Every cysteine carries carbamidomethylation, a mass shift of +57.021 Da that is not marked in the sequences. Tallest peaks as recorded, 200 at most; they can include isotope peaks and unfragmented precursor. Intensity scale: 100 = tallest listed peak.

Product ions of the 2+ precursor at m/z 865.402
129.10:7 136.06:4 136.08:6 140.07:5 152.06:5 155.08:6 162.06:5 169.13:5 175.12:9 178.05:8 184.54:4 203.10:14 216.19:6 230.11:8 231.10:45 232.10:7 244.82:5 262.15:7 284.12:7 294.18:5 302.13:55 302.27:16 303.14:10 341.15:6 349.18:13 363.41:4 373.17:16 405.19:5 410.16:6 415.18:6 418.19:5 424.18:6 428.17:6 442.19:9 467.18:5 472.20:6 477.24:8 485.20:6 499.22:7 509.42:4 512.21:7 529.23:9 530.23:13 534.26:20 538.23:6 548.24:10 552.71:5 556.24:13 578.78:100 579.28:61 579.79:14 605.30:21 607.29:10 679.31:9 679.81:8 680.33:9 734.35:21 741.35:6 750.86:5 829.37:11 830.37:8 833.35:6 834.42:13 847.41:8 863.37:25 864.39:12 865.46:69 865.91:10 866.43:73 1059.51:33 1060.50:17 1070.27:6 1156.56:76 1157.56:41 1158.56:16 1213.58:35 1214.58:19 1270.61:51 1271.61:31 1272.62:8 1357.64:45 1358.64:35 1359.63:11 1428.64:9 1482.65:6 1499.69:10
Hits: {"TEAASGGPPVEEAGGASSR": 0.99}
Modifications: none | Molecular formula: C69H112N22O30 | Intensity explained: 68% | Bond coverage: 15 of 18 | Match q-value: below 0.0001 | Protein: Uncharacterized protein (Esi_0177_0024, D7FN86)
Interpreted peaks: 578.78 (y12 2+), 1156.56 (y12), 579.28 (y12 2+ iso1), 302.13 (b3), 1270.61 (y14), 231.10 (b2), 1357.64 (y15), 1157.56 (y12 iso1), 1358.64 (y15 iso1), 1213.58 (y13), 1059.51 (y11), 1271.61 (y14 iso1), 863.37 (y9), 734.35 (y8), 605.30 (y7), 534.26 (y6), 1214.58 (y13 iso1), 373.17 (b4), 1158.56 (y12 iso2), 579.79 (y12 2+ iso2), 203.10 (a2), 349.18 (y3), 556.24 (b7-H2O), 864.39 (y9 iso1), 607.29 (y13 2+), 303.14 (b3 iso1), 1499.69 (y17), 679.31 (y15 2+), 442.19 (b5-H2O), 175.12 (y1), 1272.62 (y14 iso2), 477.24 (y5), 679.81 (y15 2+ iso1), 230.11 (int. AAS), 499.22 (b6-H2O), 284.12 (b3-H2O), 262.15 (y2), 232.10 (b2 iso1), 741.35 (y17-H2O 2+), 155.08 (int. GP), 294.18 (int. PPV)

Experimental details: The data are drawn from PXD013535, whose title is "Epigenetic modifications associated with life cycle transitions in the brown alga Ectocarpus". Species sampled: Ectocarpus siliculosus. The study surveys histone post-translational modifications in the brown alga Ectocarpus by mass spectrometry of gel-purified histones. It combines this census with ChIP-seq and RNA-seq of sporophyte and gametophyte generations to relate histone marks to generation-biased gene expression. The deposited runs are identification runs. Experimental condition: strain: Ec32; material: histones from isolated nuclei; extract: acid-extracted histones, SDS-PAGE gel band, protease digest. The protease used was trypsin. Note that the data were acquired on Q Exactive HF-X with HCD fragmentation.